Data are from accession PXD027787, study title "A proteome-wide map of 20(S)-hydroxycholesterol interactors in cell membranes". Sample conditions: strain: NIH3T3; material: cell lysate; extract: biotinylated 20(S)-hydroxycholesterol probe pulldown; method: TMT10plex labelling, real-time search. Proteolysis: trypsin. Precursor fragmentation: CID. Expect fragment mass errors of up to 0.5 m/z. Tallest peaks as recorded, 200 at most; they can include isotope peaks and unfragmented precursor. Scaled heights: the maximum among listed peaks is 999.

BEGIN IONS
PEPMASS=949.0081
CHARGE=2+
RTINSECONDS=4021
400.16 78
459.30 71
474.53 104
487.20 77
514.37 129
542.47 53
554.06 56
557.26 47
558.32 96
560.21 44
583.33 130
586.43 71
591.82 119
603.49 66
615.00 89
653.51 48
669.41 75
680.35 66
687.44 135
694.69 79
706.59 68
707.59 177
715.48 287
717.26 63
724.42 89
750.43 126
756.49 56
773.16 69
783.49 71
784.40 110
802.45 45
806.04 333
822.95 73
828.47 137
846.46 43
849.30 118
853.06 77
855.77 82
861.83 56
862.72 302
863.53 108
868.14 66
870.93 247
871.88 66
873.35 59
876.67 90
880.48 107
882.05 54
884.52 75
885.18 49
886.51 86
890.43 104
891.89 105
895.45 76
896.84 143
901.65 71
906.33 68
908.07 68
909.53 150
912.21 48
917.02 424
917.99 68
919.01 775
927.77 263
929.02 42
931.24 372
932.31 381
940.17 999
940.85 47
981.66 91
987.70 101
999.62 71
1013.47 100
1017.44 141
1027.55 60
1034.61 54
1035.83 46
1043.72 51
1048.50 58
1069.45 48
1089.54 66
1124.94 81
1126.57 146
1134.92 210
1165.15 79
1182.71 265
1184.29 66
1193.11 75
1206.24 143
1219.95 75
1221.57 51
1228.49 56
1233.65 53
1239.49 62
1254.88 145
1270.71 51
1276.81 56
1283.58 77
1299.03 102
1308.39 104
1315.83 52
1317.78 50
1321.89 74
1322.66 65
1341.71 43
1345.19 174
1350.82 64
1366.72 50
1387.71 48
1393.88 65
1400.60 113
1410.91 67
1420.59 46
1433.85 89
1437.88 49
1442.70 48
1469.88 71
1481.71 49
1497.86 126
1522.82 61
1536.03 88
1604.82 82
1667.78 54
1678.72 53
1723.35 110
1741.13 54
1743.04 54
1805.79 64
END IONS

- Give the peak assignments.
  400.16 (y3), 514.37 (y4), 783.49 (y6), 880.48 (y7), 1182.71 (y10), 591.82 (y10++), 1410.91 (y12), 806.04 (y14++), 487.20 (b3), 586.43 (b4), 715.48 (b5), 802.45 (b6), 1017.44 (b8), 1497.86 (b12), 653.51 (y5-NH3), 1393.88 (y12-NH3), 1522.82 (y13-NH3), 784.40 (b6-H2O), 999.62 (b8-H2O), 1366.72 (b11-NH3), 459.30 (a3), 558.32 (a4), 687.44 (a5), 1469.88 (a12), 940.17 (p-H2O++)

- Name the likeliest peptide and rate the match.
  #1 (+229.16)-GAEVESSQPLRNPQR (0.99)